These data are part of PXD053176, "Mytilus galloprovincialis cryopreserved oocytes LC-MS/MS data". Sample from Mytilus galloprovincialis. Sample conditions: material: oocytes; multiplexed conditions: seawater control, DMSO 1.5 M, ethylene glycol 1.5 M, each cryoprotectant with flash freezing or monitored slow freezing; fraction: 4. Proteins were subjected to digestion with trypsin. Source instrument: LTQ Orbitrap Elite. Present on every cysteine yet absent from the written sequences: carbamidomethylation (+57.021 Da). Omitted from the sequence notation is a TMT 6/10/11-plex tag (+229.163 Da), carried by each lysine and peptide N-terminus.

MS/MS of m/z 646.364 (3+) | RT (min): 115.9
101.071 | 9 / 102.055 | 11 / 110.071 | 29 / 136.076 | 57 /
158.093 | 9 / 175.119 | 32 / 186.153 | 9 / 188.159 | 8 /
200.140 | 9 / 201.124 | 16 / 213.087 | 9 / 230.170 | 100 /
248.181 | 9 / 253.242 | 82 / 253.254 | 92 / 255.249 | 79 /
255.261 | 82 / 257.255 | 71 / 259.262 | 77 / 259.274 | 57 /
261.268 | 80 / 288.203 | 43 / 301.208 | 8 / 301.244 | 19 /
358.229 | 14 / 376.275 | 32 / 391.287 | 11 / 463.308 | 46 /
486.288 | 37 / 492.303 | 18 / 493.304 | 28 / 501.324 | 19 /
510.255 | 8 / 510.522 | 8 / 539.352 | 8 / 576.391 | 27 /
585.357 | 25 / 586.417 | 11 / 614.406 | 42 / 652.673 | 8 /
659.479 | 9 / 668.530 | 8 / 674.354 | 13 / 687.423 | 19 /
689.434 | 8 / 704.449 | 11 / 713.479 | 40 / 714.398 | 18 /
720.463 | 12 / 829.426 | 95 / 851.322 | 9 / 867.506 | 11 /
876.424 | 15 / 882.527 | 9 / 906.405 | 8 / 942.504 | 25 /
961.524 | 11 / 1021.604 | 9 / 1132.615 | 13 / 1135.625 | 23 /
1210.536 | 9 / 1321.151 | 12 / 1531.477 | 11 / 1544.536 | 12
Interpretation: QQVEDLQYQLSK
Assignment confidence: very high, 99%
Calculated monoisotopic mass: 1936.0671 Da | Explained intensity: 31% | Backbone bonds with an ion: 11 of 11 | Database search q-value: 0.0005 | Taxon: Mytilus galloprovincialis | Measured neutral mass: 1936.070 Da | Order not fixed by the main ion series: none
Peak labels:
230.170 → cleaved tag
829.426 → b5+
136.076 → imm. Y
463.308 → y2+
486.288 → b2+
376.275 → y1+
576.391 → y3+
585.357 → b3+
942.504 → b6+
687.423 → y4-NH3+
714.398 → b4+
358.229 → b1+
867.506 → y5+
102.055 → imm. E
704.449 → y4+
101.071 → imm. Q